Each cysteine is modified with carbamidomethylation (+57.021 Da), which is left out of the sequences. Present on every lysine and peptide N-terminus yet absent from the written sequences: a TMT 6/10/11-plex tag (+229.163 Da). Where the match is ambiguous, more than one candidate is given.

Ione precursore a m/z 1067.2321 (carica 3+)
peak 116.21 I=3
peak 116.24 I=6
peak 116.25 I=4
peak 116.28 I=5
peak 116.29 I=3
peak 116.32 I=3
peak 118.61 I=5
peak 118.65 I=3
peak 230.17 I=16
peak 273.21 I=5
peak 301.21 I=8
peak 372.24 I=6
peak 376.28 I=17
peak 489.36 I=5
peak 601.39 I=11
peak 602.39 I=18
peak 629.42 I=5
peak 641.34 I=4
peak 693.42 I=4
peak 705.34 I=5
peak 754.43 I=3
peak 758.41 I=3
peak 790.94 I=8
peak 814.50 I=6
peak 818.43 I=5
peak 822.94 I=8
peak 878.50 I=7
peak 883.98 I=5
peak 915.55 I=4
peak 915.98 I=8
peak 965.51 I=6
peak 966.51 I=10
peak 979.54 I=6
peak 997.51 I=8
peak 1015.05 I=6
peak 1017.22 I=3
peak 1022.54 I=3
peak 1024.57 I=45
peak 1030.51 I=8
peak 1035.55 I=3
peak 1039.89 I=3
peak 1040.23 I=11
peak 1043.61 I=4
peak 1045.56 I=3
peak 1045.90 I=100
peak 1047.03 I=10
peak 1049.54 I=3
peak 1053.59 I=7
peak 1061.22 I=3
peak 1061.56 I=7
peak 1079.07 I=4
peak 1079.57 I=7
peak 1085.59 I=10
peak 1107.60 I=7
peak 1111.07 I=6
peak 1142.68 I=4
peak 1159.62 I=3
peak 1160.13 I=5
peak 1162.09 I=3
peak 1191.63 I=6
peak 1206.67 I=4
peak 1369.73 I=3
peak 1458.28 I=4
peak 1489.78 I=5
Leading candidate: AAGM(ox)ELPDKQEWYVQTGQGM(ox)LK
Confidence in the match: 99%
Modifications: oxidation on M4 and oxidation on M20
Elemental formula: C133[13C]12H230N31[15N]3O42S2
Theoretical neutral mass: 3198.6662 Da
Precursor mass error: +2.6 ppm
Matched intensity: 65%
Backbone bonds with an ion: 15 of 21
Protein match: Tungsten ABC transporter substrate-binding protein (DQK91_04890, A0A6P1ZKL6)
Protein's organism: Oceanidesulfovibrio marinus
Precursor neutral mass: 3198.674 Da
Residues the ladder does not order: G3-E5, P7-D8, K9-Q10, G17-Q18, G19-M20
Assignments: 1045.90 precursor-CH4SO+++ | 376.28 y1 | 230.17 whole tag | 1047.03 b14++ | 1085.59 y14++ | 966.51 b8-CH4SO | 301.21 b1 | 997.51 b13++ | 822.94 b11++ | 915.98 b12++ | 1030.51 b8 | 1061.56 precursor-NH3+++ | 1053.59 y14-CH4SO++ | 878.50 y6 | 1107.60 y8 | 979.54 y7 | 814.50 y6-CH4SO | 372.24 b2 | 1111.07 b15++ | 1191.63 y16++ | 705.34 b5 | 818.43 b6 | 489.36 y2 | 273.21 a1 | 629.42 y4-CH4SO | 1160.13 y16-CH4SO++ isotope | 915.55 y7-CH4SO | 1043.61 y8-CH4SO | 693.42 y4 | 1206.67 y9 | 1142.68 y9-CH4SO | 641.34 b5-CH4SO | 754.43 b6-CH4SO | 758.41 b10++ | 1369.73 y10 | 1061.22 precursor-H2O+++ | 1159.62 y16-CH4SO++

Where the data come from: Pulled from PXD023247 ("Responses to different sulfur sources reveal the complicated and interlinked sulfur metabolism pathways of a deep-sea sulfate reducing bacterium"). Sample organism: Oceanidesulfovibrio marinus. The sample: run type: fraction series; strain: CS1; material: cells. The digesting enzyme was trypsin. How were the spectra acquired? On Q Exactive Plus, using HCD.